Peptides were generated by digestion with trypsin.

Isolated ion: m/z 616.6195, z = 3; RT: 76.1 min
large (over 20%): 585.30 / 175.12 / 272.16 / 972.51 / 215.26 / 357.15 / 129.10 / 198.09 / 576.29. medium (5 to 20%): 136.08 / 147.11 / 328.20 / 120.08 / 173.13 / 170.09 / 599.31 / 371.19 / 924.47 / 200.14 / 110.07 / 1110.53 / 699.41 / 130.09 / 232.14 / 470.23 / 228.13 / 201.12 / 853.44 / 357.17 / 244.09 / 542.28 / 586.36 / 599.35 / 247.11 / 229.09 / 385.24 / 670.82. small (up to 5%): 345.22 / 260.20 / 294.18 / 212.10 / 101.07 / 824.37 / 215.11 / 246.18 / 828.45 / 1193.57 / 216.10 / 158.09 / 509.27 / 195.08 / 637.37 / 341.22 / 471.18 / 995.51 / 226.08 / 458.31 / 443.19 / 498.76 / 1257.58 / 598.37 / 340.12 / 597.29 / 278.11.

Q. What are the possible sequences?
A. LSNEFM(ox)DAATDKGSAFK
Confidence: 0.99

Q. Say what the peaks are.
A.
- y1, 147.11
- y2, 294.18
- y5, 509.27
- y6, 637.37
- y8, 853.44
- y9, 924.47
- y10, 995.51
- y11, 1110.53
- y12, 1257.58
- y15^2, 824.37
- b2, 201.12
- y1-H2O, 129.10
- y1-NH3, 130.09
- y12-CH4SO, 1193.57
- a2, 173.13
- Imm-F, 120.08

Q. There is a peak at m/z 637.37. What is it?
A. At m/z 637.37 the ion is y6, which denotes the last 6 residues (KGSAFK), charge 1+.